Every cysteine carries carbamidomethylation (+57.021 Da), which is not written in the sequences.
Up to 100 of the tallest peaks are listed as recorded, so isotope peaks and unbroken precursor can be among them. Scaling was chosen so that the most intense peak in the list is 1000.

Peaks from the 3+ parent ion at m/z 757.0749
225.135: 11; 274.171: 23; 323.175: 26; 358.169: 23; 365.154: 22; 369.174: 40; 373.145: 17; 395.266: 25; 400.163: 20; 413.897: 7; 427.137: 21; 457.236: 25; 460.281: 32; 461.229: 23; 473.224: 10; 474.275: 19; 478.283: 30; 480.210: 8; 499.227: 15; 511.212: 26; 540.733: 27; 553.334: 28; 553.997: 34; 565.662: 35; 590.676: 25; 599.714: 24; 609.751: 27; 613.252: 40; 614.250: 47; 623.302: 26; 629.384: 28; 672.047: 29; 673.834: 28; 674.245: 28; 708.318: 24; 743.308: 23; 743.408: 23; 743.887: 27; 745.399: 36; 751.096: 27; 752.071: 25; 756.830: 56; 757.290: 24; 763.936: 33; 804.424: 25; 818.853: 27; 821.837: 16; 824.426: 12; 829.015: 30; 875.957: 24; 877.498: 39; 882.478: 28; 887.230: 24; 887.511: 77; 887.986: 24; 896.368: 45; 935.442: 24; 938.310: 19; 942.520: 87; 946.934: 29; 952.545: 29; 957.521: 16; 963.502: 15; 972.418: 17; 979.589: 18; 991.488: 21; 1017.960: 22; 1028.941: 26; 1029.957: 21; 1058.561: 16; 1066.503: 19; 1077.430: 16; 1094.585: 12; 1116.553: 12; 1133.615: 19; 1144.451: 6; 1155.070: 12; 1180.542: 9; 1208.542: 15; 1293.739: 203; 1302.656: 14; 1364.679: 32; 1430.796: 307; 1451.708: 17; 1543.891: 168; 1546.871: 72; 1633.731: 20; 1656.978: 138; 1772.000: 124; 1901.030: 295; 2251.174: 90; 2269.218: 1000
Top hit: (pyro)-QGSIEDLLHSQVTLHSIRPR
Certainty: high
PTMs: cyclisation to pyroglutamate on the N-terminus; Molecular formula: C98H161N31O31; Monoisotopic mass: 2268.1975 Da; Matched intensity: 58%; Cleavages seen: 8 of 19; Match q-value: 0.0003; Protein match: Solute carrier family 52, riboflavin transporter, member 3 (Slc52a3, Q9D6X5); Position in protein: 240-259; Species: Mus musculus; Order not shown by the fragments: Q1-S3, S10-V12, T13-R20
Interpreted peaks: b4 at 369.174, b5-H2O at 480.210, b6 at 613.252, y17(3+) at 672.047, b7-H2O at 708.318, b14-H2O(2+) at 743.887, y13-NH3(2+) at 763.936, y15-H2O(2+) at 877.498, y16-NH3(2+) at 942.520, y8 at 979.589, y11 at 1293.739, y12 at 1430.796, y13 at 1543.891, y14 at 1656.978, y15 at 1772.000, y16 at 1901.030, p at 2269.218

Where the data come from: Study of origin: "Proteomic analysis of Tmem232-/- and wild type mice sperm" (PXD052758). Organism: Mus musculus. Sample conditions: material: sperm from caudal epididymis; time: 8 weeks old; multiplexed genotypes: Tmem232 knockout and wild type. The protein sample was treated with trypsin for digestion. Instrument | timsTOF Pro. Fragment m/z values are singly charged equivalents where a charge could be assigned, and as recorded otherwise.